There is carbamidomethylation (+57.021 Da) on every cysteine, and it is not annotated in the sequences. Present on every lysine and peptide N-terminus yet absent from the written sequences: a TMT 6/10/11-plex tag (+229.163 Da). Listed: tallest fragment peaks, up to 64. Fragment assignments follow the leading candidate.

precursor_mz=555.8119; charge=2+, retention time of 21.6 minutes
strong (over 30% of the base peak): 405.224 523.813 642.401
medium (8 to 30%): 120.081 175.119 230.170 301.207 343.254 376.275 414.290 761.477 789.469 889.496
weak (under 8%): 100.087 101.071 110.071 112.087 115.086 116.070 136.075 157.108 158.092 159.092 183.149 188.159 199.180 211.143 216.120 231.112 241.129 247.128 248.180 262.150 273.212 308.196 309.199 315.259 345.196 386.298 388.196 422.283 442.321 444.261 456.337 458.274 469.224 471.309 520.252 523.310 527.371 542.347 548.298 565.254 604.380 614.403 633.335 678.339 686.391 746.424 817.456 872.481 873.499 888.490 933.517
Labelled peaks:
y1 +R	175.119
y3 +FM(ox)	469.224
b1 +A	301.207
b2 +L	414.290
b3 +I	527.371
b4 +D	642.401
b5 +F	789.469
y1-H2O	157.108
y1-NH3	158.092
y3-CH4SO	405.224
y4-CH4SO	520.252
y5-CH4SO	633.335
a1	273.212
a2	386.298
a4	614.403
a5	761.477
precursor-CH4SO 2+	523.813
immonium R-NH3	112.087
immonium F	120.081
intact tag	230.170
Interpretation: ALIDFM(ox)R, probability 99%
Cleavages seen: 6 of 6
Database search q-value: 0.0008
Organism: Qipengyuania flava
Observed mass: 1109.609 Da
Order taken from the database: none
Probably co-isolated: LAGATTQLLSSESR [z=3] - y2 262.150, b3 471.309, b4 542.347, y5 565.254, y6 678.339

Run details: The biological source of the sample is Qipengyuania flava. Sample details: strain: 21-3; genome: CP032228; material: cells; genotype: wild type; medium: 2216E marine broth in artificial seawater. The protease used was trypsin. Fragment spectra were generated by HCD and measured on Q Exactive Plus.